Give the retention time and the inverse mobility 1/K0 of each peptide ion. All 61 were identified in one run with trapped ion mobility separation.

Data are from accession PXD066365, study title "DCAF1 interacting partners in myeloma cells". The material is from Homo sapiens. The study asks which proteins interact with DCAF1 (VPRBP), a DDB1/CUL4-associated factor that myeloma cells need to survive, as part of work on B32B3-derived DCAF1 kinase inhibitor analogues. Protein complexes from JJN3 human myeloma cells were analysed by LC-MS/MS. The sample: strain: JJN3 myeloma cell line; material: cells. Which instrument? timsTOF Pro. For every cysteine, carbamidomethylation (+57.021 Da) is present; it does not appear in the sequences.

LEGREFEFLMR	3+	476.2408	81.6	0.771
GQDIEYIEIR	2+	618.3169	70.5	0.905
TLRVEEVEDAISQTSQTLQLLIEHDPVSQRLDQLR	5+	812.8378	115.1	0.972
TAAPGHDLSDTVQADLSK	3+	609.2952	64.0	0.826
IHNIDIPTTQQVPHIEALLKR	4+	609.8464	84.7	0.863
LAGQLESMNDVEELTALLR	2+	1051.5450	110.0	1.211
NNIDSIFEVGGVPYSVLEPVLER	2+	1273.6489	113.1	1.318
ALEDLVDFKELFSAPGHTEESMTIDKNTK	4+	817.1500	99.1	1.030
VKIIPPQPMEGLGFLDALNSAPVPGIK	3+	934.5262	108.9	1.025
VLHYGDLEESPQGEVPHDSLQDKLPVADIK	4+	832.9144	83.5	1.010
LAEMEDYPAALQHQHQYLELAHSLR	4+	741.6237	85.7	0.978
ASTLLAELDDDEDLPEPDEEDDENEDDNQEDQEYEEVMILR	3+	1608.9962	109.7	1.252
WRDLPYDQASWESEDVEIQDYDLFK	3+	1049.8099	104.2	1.030
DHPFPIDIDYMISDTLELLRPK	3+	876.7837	118.3	1.085
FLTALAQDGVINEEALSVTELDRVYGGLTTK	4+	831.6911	110.6	1.037
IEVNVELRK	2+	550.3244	48.5	0.858
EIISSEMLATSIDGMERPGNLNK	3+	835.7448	93.3	0.951
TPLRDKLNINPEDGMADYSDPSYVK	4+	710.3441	78.7	0.912
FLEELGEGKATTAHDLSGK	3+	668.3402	61.7	0.914
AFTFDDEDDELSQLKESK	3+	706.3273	83.0	0.926
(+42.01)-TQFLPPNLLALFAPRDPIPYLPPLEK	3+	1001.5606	118.9	1.165
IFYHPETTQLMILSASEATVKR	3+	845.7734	88.9	1.062
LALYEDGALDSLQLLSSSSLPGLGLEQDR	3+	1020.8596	113.8	1.067
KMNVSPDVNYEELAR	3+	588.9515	66.0	0.807
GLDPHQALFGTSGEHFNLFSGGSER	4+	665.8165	91.6	0.914
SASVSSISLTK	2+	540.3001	49.2	0.848
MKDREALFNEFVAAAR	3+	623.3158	79.6	0.858
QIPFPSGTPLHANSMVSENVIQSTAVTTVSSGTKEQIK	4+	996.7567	93.0	1.110
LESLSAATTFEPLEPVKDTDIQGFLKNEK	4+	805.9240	98.9	1.026
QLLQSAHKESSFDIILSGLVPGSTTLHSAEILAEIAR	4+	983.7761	109.6	1.063
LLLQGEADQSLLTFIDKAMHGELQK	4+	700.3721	111.8	0.935
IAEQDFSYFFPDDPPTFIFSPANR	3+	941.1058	112.7	1.030
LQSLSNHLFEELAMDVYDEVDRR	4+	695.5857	110.0	0.915
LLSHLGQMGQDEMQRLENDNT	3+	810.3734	84.9	0.909
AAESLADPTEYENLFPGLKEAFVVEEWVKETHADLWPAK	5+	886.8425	115.3	1.037
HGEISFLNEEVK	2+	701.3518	64.0	0.973
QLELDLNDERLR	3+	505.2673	71.1	0.797
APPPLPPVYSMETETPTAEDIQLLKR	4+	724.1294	97.4	0.966
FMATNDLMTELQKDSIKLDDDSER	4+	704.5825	95.7	0.933
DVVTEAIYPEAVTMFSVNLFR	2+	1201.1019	117.4	1.283
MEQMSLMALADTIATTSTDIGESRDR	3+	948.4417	110.5	1.114
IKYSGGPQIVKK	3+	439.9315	34.5	0.765
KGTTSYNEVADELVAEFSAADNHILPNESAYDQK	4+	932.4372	106.4	1.058
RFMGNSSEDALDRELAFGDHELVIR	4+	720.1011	89.6	0.951
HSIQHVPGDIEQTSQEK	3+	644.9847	40.4	0.805
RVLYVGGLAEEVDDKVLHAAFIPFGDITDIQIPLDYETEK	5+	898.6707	114.3	1.005
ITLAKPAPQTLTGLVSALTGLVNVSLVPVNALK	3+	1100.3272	118.8	1.381
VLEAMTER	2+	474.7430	42.5	0.806
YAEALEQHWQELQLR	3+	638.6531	84.3	0.888
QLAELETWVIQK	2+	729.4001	91.8	0.998
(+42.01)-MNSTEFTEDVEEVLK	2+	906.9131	111.5	1.155
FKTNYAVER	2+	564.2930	37.7	0.863
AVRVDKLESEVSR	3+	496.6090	46.2	0.799
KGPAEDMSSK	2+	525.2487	11.2	0.812
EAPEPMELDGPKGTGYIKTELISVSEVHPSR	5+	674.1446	89.2	0.946
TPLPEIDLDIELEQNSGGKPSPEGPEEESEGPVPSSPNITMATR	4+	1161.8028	99.7	1.019
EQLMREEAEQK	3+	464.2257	32.6	0.744
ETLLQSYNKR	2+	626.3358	42.3	0.925
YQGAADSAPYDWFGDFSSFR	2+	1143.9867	108.4	1.247
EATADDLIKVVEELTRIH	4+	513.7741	112.1	0.807
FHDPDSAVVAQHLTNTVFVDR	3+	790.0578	81.4	0.915